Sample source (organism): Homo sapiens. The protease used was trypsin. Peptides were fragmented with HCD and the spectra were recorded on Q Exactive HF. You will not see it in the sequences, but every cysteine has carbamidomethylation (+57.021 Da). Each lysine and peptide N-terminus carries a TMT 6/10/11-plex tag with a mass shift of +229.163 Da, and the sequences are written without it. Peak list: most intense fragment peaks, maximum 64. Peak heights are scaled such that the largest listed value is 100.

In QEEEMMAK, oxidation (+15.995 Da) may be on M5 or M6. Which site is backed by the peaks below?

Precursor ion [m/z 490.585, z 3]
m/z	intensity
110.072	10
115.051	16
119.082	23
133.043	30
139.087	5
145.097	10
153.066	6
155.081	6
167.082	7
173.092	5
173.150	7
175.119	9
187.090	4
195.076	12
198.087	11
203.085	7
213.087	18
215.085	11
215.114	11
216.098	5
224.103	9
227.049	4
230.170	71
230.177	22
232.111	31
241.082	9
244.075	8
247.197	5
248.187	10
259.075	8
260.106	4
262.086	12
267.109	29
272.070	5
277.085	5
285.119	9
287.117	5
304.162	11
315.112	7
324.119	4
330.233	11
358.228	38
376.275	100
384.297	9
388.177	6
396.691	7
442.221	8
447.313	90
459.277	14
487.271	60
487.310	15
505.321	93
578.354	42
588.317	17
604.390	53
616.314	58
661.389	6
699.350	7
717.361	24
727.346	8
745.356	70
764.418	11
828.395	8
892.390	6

The site is M5: QEEEM(+15.99)MAK. Placement on M5 fits y_3+ at 578.354 and b_5+ at 892.390; placement on M6 does not.

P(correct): 99%
Ion assignments:
* 203.085 = MA internal
* 230.170 = cleaved tag
* 259.075 = EM(+15.99)-H2O internal
* 277.085 = EM(+15.99) internal
* 330.233 = a_1+
* 358.228 = b_1+
* 376.275 = y_1+
* 447.313 = y_2+
* 459.277 = a_2+
* 487.271 = b_2+
* 578.354 = y_3+
* 588.317 = a_3+
* 616.314 = b_3+
* 661.389 = y_4-CH4SO+
* 717.361 = a_4+
* 727.346 = b_4-H2O+
* 745.356 = b_4+
* 828.395 = b_5-CH4SO+
* 892.390 = b_5+